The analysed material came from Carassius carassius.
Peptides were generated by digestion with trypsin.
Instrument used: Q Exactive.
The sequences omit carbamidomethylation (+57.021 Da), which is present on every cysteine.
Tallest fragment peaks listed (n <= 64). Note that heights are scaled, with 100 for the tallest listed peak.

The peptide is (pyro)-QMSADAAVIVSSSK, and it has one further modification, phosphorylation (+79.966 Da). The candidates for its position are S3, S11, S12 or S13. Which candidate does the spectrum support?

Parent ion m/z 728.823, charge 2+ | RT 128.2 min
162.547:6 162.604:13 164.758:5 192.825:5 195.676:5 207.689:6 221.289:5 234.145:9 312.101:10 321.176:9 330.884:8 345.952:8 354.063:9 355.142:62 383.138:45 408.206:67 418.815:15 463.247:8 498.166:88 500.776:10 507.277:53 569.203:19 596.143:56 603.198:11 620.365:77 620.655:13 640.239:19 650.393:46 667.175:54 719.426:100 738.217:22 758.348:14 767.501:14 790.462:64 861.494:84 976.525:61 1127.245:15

The modification is located at S3, i.e. (pyro)-QMS(ph)ADAAVIVSSSK. Supporting ion data: y6 at 620.365, y7 at 719.426 and y9 at 861.494. Fit: S3, not S11. Compatible with y6 at 620.365, y7 at 719.426 and y9 at 861.494: S3. Not compatible: S12. Take y6 at 620.365, y7 at 719.426 and y9 at 861.494: this evidence fits S3 and not S13.

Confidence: high, 99%
Matched peaks: 234.145 (y2) | 321.176 (y3) | 408.206 (y4) | 507.277 (y5) | 620.365 (y6) | 719.426 (y7) | 790.462 (y8) | 861.494 (y9) | 976.525 (y10) | 596.143 (b5) | 667.175 (b6) | 738.217 (b7) | 312.101 (b3-H3PO4) | 383.138 (b4-H3PO4) | 498.166 (b5-H3PO4) | 569.203 (b6-H3PO4) | 640.239 (b7-H3PO4)